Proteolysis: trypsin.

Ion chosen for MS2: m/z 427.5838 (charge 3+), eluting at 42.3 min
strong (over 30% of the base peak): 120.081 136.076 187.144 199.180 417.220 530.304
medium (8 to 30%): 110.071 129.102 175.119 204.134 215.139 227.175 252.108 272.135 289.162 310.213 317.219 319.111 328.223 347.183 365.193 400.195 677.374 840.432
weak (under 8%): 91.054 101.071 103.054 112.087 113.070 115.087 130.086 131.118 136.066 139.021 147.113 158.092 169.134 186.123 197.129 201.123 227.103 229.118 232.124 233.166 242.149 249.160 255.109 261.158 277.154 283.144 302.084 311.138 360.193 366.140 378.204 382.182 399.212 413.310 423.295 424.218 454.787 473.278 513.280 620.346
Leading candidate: LITIYFLQNR
Certainty: very strong, 99%
Could also be: none close
Chemical formula: C61H97N15O15
Error: +0.6 ppm
Intensity explained: 77%
Bond coverage: 8 of 9
Order not shown by the fragments: none
Ions assigned: Imm-Q = 101.071, Imm-R-NH3 = 112.087, Imm-F = 120.081, Imm-Y = 136.076, y1-NH3 = 158.092, y1 = 175.119, internal-IT-CO = 187.144, internal-IT-H2O = 197.129, a2 = 199.180, internal-IT = 215.139, b2 = 227.175, internal-FL-CO = 233.166, internal-LQ = 242.149, internal-IY-CO = 249.160, internal-FL = 261.158, y2-NH3 = 272.135, internal-IY = 277.154, internal-YF-CO = 283.144, y2 = 289.162, b3-H2O = 310.213, internal-YF = 311.138, b3 = 328.223, internal-TIY-H2O = 360.193, internal-TIY = 378.204, y3-H2O = 399.212, y3-NH3 = 400.195, y3 = 417.220, b4-H2O = 423.295, y4-NH3 = 513.280, y4 = 530.304, y5 = 677.374, y6 = 840.432